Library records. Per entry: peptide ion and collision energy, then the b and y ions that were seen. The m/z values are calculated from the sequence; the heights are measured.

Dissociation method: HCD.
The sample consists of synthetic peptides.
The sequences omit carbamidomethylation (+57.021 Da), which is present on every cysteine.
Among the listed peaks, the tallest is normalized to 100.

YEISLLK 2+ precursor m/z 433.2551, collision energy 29
Mz:147.113, ab:29, assignment:y1
Mz:260.197, ab:51, assignment:y2
Mz:287.202, ab:1, assignment:y5^2
Mz:293.113, ab:63, assignment:b2
Mz:373.281, ab:18, assignment:y3
Mz:406.197, ab:3, assignment:b3
Mz:460.313, ab:48, assignment:y4
Mz:493.229, ab:3, assignment:b4
Mz:573.397, ab:100, assignment:y5
Mz:606.313, ab:1, assignment:b5
Mz:702.440, ab:50, assignment:y6

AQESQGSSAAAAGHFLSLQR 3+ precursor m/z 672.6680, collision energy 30
Mz:175.119, ab:27, assignment:y1
Mz:200.103, ab:100, assignment:b2
Mz:329.146, ab:23, assignment:b3
Mz:416.178, ab:11, assignment:b4
Mz:503.294, ab:13, assignment:y4
Mz:585.823, ab:13, assignment:y11^2
Mz:621.341, ab:19, assignment:y12^2
Mz:664.857, ab:26, assignment:y13^2
Mz:708.373, ab:15, assignment:y14^2
Mz:736.884, ab:86, assignment:y15^2
Mz:763.446, ab:28, assignment:y6
Mz:800.913, ab:27, assignment:y16^2
Mz:844.429, ab:71, assignment:y17^2
Mz:908.950, ab:77, assignment:y18^2
Mz:957.526, ab:30, assignment:y8
Mz:1028.564, ab:34, assignment:y9
Mz:1099.601, ab:30, assignment:y10
Mz:1170.638, ab:20, assignment:y11

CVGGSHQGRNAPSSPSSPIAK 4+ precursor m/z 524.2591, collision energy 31
Mz:147.113, ab:23, assignment:y1
Mz:218.150, ab:12, assignment:y2
Mz:260.106, ab:15, assignment:b2
Mz:350.205, ab:67, assignment:y7^2
Mz:375.505, ab:18, assignment:b11^3
Mz:428.287, ab:15, assignment:y4
Mz:545.285, ab:15, assignment:y16^3
Mz:562.754, ab:21, assignment:b11^2
Mz:593.303, ab:9, assignment:y18^3
Mz:602.351, ab:20, assignment:y6
Mz:612.310, ab:100, assignment:y19^3
Mz:645.333, ab:16, assignment:y20^3
Mz:654.797, ab:27, assignment:b13^2
Mz:684.865, ab:9, assignment:y14^2
Mz:698.313, ab:15, assignment:b14^2
Mz:699.404, ab:51, assignment:y7
Mz:748.894, ab:11, assignment:y15^2
Mz:790.355, ab:9, assignment:b16^2

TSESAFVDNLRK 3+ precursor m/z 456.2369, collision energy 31
Mz:147.113, ab:38, assignment:y1
Mz:189.087, ab:54, assignment:b2
Mz:303.214, ab:9, assignment:y2
Mz:323.188, ab:10, assignment:y5^2
Mz:372.722, ab:10, assignment:y6^2
Mz:446.256, ab:49, assignment:y7^2
Mz:481.775, ab:33, assignment:y8^2
Mz:525.291, ab:86, assignment:y9^2
Mz:530.341, ab:26, assignment:y4
Mz:589.812, ab:41, assignment:y10^2
Mz:633.328, ab:58, assignment:y11^2
Mz:645.368, ab:100, assignment:y5
Mz:744.436, ab:64, assignment:y6
Mz:891.505, ab:40, assignment:y7
Mz:962.542, ab:19, assignment:y8
Mz:1049.574, ab:11, assignment:y9

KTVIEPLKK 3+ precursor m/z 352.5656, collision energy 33
Mz:147.113, ab:38, assignment:y1
Mz:230.150, ab:14, assignment:b2
Mz:243.176, ab:35, assignment:y4^2
Mz:275.208, ab:96, assignment:y2
Mz:329.218, ab:52, assignment:b3
Mz:388.292, ab:43, assignment:y3
Mz:413.773, ab:1, assignment:y7^2
Mz:442.302, ab:39, assignment:b4
Mz:464.297, ab:1, assignment:y8^2
Mz:485.345, ab:100, assignment:y4
Mz:571.345, ab:6, assignment:b5
Mz:614.387, ab:9, assignment:y5
Mz:727.471, ab:14, assignment:y6
Mz:826.540, ab:1, assignment:y7